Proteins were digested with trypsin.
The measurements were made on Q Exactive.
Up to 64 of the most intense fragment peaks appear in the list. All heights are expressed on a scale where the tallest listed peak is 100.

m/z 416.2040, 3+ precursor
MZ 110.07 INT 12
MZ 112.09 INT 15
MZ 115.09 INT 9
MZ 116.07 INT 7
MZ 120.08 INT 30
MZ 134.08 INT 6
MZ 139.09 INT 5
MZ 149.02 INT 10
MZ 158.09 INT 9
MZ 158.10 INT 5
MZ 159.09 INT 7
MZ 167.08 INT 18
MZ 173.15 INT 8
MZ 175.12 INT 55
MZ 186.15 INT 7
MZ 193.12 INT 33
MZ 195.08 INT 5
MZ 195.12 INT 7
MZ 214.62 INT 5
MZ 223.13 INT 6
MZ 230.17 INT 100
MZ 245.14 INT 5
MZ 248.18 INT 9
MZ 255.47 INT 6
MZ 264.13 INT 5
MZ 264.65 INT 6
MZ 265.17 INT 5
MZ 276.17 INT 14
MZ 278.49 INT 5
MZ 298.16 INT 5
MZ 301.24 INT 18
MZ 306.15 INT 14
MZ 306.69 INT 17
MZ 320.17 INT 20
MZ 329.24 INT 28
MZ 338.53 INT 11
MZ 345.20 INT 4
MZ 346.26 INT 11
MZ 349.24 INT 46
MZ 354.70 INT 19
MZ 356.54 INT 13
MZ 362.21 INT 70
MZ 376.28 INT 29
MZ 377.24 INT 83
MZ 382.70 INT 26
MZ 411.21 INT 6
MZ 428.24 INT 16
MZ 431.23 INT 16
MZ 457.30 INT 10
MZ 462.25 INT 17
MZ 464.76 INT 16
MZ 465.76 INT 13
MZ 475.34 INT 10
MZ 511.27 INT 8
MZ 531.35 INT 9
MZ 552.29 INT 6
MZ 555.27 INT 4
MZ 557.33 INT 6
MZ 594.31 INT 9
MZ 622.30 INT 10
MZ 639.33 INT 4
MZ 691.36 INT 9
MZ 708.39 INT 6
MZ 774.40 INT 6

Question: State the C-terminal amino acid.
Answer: Arginine (R).

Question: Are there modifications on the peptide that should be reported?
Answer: The answer is yes: a TMT 6/10/11-plex tag on the N-terminus, phosphorylation on T3 and oxidation on M4.

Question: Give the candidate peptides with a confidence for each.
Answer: (tmt)-FPT(ph)M(ox)NRR 0.98

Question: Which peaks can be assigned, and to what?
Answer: {"imm(R-NH3)": 112.09, "imm(F)": 120.08, "y1-NH3+": 158.09, "y1+": 175.12, "y3-NH3++": 214.62, "y3++": 223.13, "intact tag": 230.17, "a1+": 349.24, "b1+": 377.24, "y3-NH3+": 428.24, "b3-H3PO4+": 557.33}

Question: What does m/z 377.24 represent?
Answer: It is b1+ at m/z 377.24: the first residue (F), charge 1+.

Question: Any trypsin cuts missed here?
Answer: Missed after R6; count 1.

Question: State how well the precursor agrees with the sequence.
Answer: The error is +0.8 ppm, given a calculated m/z of 416.2037.

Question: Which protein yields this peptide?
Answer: Protein kinase C delta type (PRKCD, Q05655), residues 139 to 145.